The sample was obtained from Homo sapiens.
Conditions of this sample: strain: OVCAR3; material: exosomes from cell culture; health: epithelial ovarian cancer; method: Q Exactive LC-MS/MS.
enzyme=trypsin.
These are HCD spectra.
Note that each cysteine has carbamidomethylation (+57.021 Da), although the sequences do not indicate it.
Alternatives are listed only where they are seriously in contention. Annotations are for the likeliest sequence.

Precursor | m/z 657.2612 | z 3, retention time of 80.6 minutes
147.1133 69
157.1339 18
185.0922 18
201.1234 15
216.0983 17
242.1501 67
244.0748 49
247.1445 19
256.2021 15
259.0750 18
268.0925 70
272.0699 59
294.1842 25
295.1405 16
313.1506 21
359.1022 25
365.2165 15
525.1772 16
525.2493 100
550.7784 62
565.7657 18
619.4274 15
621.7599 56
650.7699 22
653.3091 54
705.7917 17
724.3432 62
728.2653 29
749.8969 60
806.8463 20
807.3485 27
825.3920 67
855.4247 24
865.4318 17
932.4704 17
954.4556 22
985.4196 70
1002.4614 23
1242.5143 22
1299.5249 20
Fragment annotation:
- 525.2493: y(4)
- 985.4196: y(8)
- 147.1133: y(1)
- 825.3920: y(7)
- 724.3432: y(6)
- 272.0699: b(2)
- 621.7599: y(10)++
- 653.3091: y(5)
- 244.0748: a(2)
- 728.2653: b(7)
- 294.1842: y(2)
- 359.1022: b(3)
- 1242.5143: y(10)
- 313.1506: int. PSQ
- 1299.5249: y(11)
- 185.0922: int. SP
- 705.7917: y(12)-NH3++
- 216.0983: int. SQ
- 525.1772: b(5)-H2O
- 295.1405: int. PSQ-H2O
- 365.2165: y(3)
Matches:
1. (-17.03)-QCSPSQGPCCTAQCAFK - confident, 99%
Modified residues: cyclisation to pyroglutamate on the N-terminus; Chemical formula: C78H120N24O28S4; Precursor error: +1.6 ppm; Neutral mass: 1968.762 Da